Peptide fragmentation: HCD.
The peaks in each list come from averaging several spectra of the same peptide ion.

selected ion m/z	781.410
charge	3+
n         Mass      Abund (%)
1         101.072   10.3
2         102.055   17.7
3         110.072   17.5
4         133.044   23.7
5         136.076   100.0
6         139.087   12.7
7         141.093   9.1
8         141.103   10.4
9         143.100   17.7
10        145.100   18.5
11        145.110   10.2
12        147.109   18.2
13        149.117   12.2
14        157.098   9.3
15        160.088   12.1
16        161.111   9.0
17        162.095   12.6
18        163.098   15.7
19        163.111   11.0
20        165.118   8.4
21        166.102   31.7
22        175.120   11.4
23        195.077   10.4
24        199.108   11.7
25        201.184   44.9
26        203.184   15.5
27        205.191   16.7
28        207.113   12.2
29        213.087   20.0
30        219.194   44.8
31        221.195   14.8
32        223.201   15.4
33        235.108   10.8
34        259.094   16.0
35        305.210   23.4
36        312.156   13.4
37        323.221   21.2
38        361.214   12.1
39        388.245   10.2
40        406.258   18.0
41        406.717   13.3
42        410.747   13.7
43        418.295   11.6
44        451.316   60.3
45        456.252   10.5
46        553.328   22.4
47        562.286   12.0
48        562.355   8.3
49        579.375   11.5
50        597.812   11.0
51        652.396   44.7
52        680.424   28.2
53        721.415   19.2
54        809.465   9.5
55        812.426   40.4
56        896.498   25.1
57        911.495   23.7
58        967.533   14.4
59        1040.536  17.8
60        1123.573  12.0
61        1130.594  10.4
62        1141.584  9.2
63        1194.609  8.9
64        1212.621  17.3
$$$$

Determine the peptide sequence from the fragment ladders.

Neutral mass 2341.208 Da (precursor m/z 781.410, 3+).

y series, reading in from the C-terminus, initial value water plus a proton (19.018):
y1 451.316: +432.298 = K(+304.21)
y2 579.375: +128.059 = Q
y3 680.424: +101.049 = T
y4 809.465: +129.041 = E
y5 896.498: +87.033 = S
y6 967.533: +71.035 = A
y7 1130.594: +163.061 = Y
Last y ion to MH+: 1211.62 = an open gap

b series, read from the N-terminus, beginning at a proton (1.007):
b1 406.258: +405.251 = T with the terminal +304.21
b2 553.328: +147.070 = F
b3 652.396: +99.068 = V
b? 812.426: +160.030 = a gap that may be C + G (this step gives no order)
b? 911.495: +99.069 = V
b? 1040.536: +129.041 = E
b? 1141.584: +101.048 = T
b? 1212.621: +71.037 = A

What the steps support is [iTRAQ8plex]-TFV(160.030 Da)VETAYASETQK[iTRAQ8plex]; they leave the rest open.

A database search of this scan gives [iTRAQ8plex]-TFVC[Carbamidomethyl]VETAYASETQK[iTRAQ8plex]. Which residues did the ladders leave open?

160.030 = C[Carbamidomethyl] (calculated 160.031)
Total: 2341.209 Da calculated, 2341.208 Da from the precursor.

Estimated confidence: confident, 99%
Interpreted peaks: immonium Q at 101.072, immonium E at 102.055, immonium C(cam) at 133.044, immonium Y at 136.076, int AY-CO at 207.113, int AY at 235.108, tag ion at 305.210, b1 at 406.258, y1 at 451.316, b2 at 553.328, y2 at 579.375, b3 at 652.396, y3 at 680.424, y4 at 809.465, b4 at 812.426, y5 at 896.498, b5 at 911.495, y6 at 967.533, b6 at 1040.536, b7-H2O at 1123.573, y7 at 1130.594, b7 at 1141.584, b8-H2O at 1194.609, b8 at 1212.621